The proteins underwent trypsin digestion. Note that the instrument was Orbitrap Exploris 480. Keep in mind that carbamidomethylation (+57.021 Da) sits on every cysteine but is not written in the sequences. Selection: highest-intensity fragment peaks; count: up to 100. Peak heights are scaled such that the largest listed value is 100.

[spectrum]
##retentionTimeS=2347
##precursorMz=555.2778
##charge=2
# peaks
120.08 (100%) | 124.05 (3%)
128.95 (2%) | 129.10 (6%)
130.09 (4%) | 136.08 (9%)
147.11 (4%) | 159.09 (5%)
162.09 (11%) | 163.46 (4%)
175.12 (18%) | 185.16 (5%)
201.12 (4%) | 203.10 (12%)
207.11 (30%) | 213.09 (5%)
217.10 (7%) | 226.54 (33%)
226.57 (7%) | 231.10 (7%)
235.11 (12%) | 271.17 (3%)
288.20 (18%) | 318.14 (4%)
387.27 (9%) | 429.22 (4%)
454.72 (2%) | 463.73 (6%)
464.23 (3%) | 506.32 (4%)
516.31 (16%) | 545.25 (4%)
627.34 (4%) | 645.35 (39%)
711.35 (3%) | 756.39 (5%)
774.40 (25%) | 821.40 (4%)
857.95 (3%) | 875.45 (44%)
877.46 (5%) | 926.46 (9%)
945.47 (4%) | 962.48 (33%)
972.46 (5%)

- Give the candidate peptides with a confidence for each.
  FSTEEEVLR, probability 99%

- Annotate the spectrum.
  120.08 [immonium F], 175.12 [y1], 203.10 [TE-CO internal], 207.11 [a2], 213.09 [TE-H2O internal], 217.10 [b2-H2O], 231.10 [TE internal], 235.11 [b2], 271.17 [y2-NH3], 288.20 [y2], 318.14 [b3-H2O], 387.27 [y3], 429.22 [y7-H2O++], 516.31 [y4], 627.34 [y5-H2O], 645.35 [y5], 756.39 [y6-H2O], 774.40 [y6], 875.45 [y7], 962.48 [y8]